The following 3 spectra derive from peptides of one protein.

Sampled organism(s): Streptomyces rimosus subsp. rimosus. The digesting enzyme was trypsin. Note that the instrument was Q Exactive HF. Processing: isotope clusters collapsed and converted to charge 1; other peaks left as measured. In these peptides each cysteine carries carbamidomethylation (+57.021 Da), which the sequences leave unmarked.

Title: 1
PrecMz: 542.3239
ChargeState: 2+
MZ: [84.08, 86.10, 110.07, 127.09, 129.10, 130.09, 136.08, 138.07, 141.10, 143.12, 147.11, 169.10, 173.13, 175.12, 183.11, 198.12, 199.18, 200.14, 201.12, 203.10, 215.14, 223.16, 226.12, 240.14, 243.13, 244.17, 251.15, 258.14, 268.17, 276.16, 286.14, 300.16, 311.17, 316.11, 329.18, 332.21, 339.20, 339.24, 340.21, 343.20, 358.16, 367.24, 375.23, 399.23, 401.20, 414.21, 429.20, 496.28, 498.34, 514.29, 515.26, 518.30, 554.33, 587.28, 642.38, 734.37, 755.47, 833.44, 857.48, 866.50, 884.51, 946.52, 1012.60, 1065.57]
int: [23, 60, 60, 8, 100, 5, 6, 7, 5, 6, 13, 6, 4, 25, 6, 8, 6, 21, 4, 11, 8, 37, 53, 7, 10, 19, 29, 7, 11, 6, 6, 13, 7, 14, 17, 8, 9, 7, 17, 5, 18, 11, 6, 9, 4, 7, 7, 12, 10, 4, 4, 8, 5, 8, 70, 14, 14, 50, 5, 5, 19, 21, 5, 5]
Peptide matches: {"AKEIPGLVEK": "99%"}
What each peak is: {"129.10": "y1-H2O", "642.38": "y6", "86.10": "Imm-L/I", "84.08": "Imm-K-NH3", "200.14": "b2", "884.51": "y8", "329.18": "b3", "755.47": "y7", "147.11": "y1", "496.28": "int(PGLVE)", "367.24": "int(PGLV)", "268.17": "int(IPG)", "399.23": "int(GLVE)", "258.14": "y2-H2O", "311.17": "b3-H2O", "276.16": "y2", "183.11": "b2-NH3", "375.23": "y3", "1012.60": "y9", "130.09": "y1-NH3", "866.50": "y8-H2O"}

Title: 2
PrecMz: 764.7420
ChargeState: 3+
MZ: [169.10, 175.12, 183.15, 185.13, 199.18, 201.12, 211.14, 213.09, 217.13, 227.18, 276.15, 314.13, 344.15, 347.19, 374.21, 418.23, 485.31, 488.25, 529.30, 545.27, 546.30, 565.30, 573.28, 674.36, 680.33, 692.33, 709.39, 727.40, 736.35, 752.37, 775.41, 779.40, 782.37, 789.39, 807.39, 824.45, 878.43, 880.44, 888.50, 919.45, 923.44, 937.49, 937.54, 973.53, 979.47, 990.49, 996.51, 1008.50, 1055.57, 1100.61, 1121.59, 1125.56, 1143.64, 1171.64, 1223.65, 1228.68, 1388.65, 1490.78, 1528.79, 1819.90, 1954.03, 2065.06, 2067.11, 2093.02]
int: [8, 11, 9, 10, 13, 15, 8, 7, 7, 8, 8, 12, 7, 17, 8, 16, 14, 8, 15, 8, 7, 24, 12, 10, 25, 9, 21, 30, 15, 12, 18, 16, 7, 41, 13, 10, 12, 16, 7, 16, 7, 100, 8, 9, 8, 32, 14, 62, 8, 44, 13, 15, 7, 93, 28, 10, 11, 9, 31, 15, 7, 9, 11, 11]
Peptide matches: {"KALTDPTPLYAIAGTVDFAAEK": "99%"}
What each peak is: {"1171.64": "b11", "1008.50": "y10", "1100.61": "b10", "727.40": "b7", "680.33": "y6", "565.30": "y5", "709.39": "b7-H2O", "347.19": "y3", "919.45": "y9-H2O", "779.40": "y7", "880.44": "y8", "418.23": "y4", "201.12": "int(TV)", "529.30": "b5", "1121.59": "y11", "314.13": "int(TDP)", "824.45": "b8", "185.13": "int(AL)", "973.53": "b19++", "183.15": "int(PL-CO)", "211.14": "int(PL)", "937.54": "b9", "374.21": "int(PLY)", "276.15": "y2", "213.09": "int(DP)", "1143.64": "a11"}

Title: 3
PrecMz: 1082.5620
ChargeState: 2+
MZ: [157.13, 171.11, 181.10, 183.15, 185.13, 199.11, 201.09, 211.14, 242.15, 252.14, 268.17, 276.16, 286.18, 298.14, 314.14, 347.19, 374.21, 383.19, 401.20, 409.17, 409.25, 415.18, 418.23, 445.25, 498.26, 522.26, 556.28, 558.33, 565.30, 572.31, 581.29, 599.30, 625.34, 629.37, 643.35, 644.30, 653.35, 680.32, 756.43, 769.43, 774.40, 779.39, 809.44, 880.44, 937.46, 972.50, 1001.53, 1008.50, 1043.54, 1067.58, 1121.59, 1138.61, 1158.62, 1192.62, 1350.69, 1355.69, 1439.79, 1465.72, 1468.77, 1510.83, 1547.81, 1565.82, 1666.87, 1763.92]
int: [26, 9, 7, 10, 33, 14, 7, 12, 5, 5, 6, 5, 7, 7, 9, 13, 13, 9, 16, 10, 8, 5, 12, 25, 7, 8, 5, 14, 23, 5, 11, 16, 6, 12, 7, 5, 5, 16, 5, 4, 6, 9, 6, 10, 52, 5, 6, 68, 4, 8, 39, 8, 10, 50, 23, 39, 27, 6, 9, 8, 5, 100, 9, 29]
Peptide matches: {"ALTDPTPLYAIAGTVDFAAEK": "99%"}
What each peak is: {"1565.82": "y15", "1008.50": "y10", "937.46": "y9", "1192.62": "y12", "1355.69": "y13", "1121.59": "y11", "185.13": "b2", "1763.92": "y17", "157.13": "a2", "445.25": "int(PLYA)", "565.30": "y5", "599.30": "b6", "401.20": "b4", "680.32": "y6", "199.11": "int(PT)", "558.33": "int(PLYAI)", "374.21": "int(PLY)", "347.19": "y3", "211.14": "int(PL)", "418.23": "y4", "629.37": "int(PLYAIA)", "581.29": "b6-H2O", "880.44": "y8", "183.15": "int(PL-CO)", "383.19": "b4-H2O", "779.39": "y7", "171.11": "int(PT-CO)", "314.14": "int(TDP)", "1468.77": "y14", "1666.87": "y16", "409.25": "int(PTPL)", "1138.61": "b11-H2O", "201.09": "int(AE)", "181.10": "int(PT-H2O)", "286.18": "b3", "498.26": "b5", "643.35": "int(PTPLYA)", "774.40": "y15-H2O++", "809.44": "b8", "268.17": "b3-H2O", "972.50": "b9", "1547.81": "y15-H2O", "276.16": "y2", "415.18": "int(TDPT)", "572.31": "int(PTPLY)", "242.15": "int(IAG)", "1043.54": "b10"}

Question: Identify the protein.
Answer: Heparin-binding hemagglutinin (SRIMR7_16765, A0ABY3Z1H7).

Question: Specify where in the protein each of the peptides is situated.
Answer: KALTDPTPLYAIAGTVDFAAEK (9-30), ALTDPTPLYAIAGTVDFAAEK (10-30), AKEIPGLVEK (31-40).

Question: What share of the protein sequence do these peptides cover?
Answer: 16%, that is 32 of 197 residues.